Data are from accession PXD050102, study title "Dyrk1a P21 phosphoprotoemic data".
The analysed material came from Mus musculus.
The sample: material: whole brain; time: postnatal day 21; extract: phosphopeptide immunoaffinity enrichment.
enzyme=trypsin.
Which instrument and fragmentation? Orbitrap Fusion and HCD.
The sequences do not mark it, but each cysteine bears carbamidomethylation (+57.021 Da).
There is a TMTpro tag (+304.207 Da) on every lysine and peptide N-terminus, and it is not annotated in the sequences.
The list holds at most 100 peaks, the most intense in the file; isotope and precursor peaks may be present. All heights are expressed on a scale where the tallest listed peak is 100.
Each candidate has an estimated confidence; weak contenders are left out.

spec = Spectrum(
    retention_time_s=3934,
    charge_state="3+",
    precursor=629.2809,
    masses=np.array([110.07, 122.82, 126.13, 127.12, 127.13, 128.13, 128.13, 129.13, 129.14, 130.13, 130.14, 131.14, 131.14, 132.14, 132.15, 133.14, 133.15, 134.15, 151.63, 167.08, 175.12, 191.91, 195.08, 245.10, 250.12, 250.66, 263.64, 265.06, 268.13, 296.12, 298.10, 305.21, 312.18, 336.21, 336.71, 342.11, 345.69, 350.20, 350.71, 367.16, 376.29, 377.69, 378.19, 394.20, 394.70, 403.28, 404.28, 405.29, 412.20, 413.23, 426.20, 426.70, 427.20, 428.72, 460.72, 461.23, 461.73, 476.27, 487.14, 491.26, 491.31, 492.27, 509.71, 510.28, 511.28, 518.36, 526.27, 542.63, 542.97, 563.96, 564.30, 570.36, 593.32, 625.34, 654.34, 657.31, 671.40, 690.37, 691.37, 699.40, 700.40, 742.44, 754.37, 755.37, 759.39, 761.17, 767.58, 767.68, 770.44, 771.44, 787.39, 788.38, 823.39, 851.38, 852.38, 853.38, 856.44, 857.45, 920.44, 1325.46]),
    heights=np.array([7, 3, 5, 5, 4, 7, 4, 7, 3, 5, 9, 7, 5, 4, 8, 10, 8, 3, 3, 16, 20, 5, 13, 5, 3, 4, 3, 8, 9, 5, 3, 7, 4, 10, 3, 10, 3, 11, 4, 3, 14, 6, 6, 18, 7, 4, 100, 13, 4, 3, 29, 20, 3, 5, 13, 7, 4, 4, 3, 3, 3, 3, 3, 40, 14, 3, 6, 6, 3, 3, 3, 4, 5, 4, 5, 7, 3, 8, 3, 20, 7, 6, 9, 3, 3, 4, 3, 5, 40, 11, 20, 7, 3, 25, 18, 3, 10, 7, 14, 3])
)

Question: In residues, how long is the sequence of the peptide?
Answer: Residues: 13.

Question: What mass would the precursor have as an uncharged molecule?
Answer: It is 1884.821 Da, since (m/z − 1.00728) × 3 gives that value.

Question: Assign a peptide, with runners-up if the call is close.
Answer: VPS[+79.9663]EAPS[+79.9663]PM[+15.9949]PTHR
Estimated probability: 99%

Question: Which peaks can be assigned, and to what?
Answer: b1 (404.28), b5-H3PO4 (770.44), y4 (510.28), b4-H3PO4 (699.40), y1 (175.12), y8-H3PO4 (920.44), y4 iso1 (511.28), a1 (376.29), b1 iso1 (405.29), y8-H3PO4^2+ (460.72), b5-H3PO4 iso1 (771.44), reporter ion (133.14), y6 (754.37), reporter ion (130.14), reporter ion (132.15), reporter ion (133.15), y6-CH4SO (690.37), PS[+79.9663] internal (265.06), y8-H3PO4^2+ iso1 (461.23), y5 (657.31), cleaved tag (305.21), reporter ion (131.14), reporter ion (128.13), H immonium (110.07), reporter ion (129.13), b4-H3PO4 iso1 (700.40), y6^2+ (377.69), reporter ion (127.12), PM[+15.9949] internal (245.10), reporter ion (126.13), reporter ion (130.13), y5-CH4SO (593.32), reporter ion (131.14), y2 (312.18), reporter ion (132.14), reporter ion (128.13), b3-H3PO4 (570.36), y7-H3PO4^2+ (412.20), y8-H3PO4^2+ iso2 (461.73), reporter ion (127.13), reporter ion (134.15), reporter ion (129.14), y3 (413.23), y7-H3PO4 (823.39), y8^2+ (509.71), y6-CH4SO^2+ (345.69), y6-CH4SO iso1 (691.37), y6 iso1 (755.37), y4-H2O (492.27)

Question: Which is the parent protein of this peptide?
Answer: Sodium-dependent neutral amino acid transporter SLC6A17 (Slc6a17, Q8BJI1), residues 680 to 692.